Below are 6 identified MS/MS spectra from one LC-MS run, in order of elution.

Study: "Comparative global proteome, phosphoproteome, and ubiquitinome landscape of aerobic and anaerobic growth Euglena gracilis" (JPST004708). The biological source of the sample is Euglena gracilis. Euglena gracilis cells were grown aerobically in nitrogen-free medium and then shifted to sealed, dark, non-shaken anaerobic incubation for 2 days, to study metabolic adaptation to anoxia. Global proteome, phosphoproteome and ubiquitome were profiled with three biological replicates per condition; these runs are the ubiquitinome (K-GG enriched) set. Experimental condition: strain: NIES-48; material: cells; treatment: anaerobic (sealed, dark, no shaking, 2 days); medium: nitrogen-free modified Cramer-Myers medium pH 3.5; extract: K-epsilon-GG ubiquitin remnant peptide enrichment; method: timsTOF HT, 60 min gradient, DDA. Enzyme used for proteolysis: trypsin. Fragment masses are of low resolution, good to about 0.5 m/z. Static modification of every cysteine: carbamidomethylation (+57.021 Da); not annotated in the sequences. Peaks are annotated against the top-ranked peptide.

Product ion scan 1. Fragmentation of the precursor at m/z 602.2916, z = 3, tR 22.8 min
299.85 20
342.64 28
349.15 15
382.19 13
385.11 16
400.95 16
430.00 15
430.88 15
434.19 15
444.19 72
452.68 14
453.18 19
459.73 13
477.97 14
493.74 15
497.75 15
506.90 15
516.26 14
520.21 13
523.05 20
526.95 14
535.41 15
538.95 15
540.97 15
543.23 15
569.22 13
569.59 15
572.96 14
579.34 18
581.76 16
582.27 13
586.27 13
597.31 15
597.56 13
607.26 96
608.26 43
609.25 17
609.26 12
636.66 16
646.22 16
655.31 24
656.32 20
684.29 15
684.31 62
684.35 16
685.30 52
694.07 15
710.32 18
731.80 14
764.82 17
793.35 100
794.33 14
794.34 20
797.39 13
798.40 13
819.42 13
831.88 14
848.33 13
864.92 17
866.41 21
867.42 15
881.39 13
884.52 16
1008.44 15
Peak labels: 444.19 is y4, 607.26 is y5, 793.35 is y6, 1008.44 is y8, 831.88 is y14(2+), 684.31 is b7, 342.64 is b7(2+), 797.39 is b8, 884.52 is b9, 506.90 is b10(2+), 866.41 is b9-H2O, 710.32 is b13(2+) or y12-H2O(2+), 608.26 is y5 M+1, 794.33 is y6 M+1
Likeliest peptide: AAPKSDNLSQWYGPDR
Confidence: very high, 99%
Modified residues: none
Explained intensity: 40%

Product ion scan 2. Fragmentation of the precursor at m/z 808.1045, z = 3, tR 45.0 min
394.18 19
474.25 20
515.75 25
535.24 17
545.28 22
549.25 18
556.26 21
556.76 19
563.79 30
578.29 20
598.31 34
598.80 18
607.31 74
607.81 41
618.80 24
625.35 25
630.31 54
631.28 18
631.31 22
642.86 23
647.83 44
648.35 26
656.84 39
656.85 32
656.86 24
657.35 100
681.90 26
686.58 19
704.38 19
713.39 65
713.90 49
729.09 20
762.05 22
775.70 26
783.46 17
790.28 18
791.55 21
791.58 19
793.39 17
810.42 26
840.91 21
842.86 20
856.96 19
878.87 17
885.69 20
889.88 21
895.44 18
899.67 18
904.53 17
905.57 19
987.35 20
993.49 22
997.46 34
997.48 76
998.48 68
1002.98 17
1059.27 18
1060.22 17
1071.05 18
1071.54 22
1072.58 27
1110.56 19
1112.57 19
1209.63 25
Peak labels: 630.31 is y5, 793.39 is y6, 997.48 is y8, 1110.56 is y9, 1209.63 is y10, 607.31 is b11(2+), 657.35 is b12(2+), 713.39 is b13(2+), 598.31 is b11-H2O(2+) or b16(3+), 647.83 is b12-H2O(2+) or b17(3+), 631.28 is y5 M+1
Likeliest peptide: ELKNGRLAM(+15.99)IAVLGFYFQHAK
Confidence: high, 90%
Modified residues: oxidation on M9
Explained intensity: 30%

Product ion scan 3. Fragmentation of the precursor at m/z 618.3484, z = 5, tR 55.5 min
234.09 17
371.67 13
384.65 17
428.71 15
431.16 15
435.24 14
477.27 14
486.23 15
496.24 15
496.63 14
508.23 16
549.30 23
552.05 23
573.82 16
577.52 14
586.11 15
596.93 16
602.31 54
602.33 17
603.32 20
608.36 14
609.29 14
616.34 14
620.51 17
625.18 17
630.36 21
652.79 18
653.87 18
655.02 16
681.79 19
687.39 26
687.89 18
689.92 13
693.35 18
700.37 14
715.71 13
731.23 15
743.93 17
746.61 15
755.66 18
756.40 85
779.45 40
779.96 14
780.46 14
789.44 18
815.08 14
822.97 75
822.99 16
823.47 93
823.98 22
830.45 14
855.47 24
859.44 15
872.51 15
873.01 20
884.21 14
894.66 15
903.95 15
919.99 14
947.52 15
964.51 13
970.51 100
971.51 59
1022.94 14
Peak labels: 693.35 is y7, 743.93 is y14(2+), 779.45 is y15(2+), 823.47 is y16(2+), 873.01 is y17(2+), 602.31 is b5, 756.40 is b7, 855.47 is b8, 970.51 is b9, 859.44 is y9-H2O
Likeliest peptide: AFRNLPGVDINFVSALNLLRLAPGGHIGR
Confidence: high, 90%
Modified residues: none
Explained intensity: 33%

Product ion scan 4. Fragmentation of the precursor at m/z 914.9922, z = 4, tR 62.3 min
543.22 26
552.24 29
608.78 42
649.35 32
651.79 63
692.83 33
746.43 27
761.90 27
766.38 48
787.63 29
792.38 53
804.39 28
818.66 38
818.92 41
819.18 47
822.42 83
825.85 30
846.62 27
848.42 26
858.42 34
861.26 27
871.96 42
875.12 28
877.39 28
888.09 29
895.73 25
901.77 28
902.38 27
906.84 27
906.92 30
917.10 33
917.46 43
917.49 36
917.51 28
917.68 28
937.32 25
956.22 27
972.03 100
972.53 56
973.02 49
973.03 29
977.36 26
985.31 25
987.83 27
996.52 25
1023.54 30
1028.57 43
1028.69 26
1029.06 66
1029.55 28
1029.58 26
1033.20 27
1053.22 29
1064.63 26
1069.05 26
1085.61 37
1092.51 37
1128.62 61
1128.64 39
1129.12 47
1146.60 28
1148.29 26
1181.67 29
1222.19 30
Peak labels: 972.03 is y17(2+), 1029.06 is y18(2+), 1085.61 is y19(2+), 1128.62 is y20(2+), 902.38 is b8, 858.42 is b16(2+)
Likeliest peptide: YPIPSNDDSILSVSLILSVLCNSINRGVNNKVR
Confidence: high, 90%
Modified residues: only the fixed ones
Explained intensity: 14%

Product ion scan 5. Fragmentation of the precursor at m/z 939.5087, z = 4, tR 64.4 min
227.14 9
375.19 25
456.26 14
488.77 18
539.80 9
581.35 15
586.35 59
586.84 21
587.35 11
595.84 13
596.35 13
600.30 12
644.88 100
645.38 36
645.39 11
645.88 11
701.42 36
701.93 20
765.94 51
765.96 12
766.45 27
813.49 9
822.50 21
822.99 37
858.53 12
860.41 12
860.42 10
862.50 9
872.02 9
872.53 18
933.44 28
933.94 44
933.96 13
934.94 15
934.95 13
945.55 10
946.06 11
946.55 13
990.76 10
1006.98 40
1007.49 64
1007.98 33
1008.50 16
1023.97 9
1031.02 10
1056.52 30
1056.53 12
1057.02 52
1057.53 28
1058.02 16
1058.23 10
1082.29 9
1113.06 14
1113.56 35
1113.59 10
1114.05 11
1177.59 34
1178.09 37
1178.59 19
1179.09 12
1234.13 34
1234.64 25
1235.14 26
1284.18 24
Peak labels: 600.30 is y6, 933.94 is y17(2+), 1007.49 is y18(2+), 1057.02 is y19(2+), 1113.56 is y20(2+), 1178.09 is y21(2+), 1234.13 is y22(2+), 227.14 is b2, 375.19 is b7(2+), 862.50 is b8, 644.88 is b12(2+), 701.42 is b13(2+), 765.94 is b14(2+), 822.50 is b15(2+), 872.02 is b16(2+), 946.06 is b17(2+)
Likeliest peptide: LIHASNLLLTLVLELVFFFAAETWREAGEGPLGK
Confidence: high, 90%
Modified residues: none
Explained intensity: 39%

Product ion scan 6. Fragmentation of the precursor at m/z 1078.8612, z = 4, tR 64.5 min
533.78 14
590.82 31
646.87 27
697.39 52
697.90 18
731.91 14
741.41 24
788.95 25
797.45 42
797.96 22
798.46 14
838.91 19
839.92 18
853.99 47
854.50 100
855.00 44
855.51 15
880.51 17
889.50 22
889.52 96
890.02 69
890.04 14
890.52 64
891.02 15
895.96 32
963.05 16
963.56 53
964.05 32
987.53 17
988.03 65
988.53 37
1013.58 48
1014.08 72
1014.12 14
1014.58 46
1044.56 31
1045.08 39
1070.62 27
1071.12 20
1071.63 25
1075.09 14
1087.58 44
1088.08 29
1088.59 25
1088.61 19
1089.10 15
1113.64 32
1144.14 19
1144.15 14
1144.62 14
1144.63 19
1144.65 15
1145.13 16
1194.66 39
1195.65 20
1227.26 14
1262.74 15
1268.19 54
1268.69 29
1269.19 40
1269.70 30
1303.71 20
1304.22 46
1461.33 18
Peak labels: 838.91 is y14(2+), 987.53 is y17(2+), 1087.58 is y19(2+), 1144.14 is y20(2+), 1194.66 is y21(2+), 1268.19 is y22(2+), 1303.71 is y23(2+), 646.87 is b12(2+), 697.39 is b13(2+), 853.99 is b16(2+), 889.52 is b17(2+), 963.05 is b18(2+), 1014.08 is b19(2+), 1070.62 is b20(2+), 1113.64 is b21(2+), 1262.74 is b24(2+), 880.51 is a8 or b17-H2O(2+)
Likeliest peptide: HPAKTLFLISAITSLLAFTLSLIAIFVPWSWKDTAVGQR
Confidence: high, 90%
Modified residues: none
Explained intensity: 31%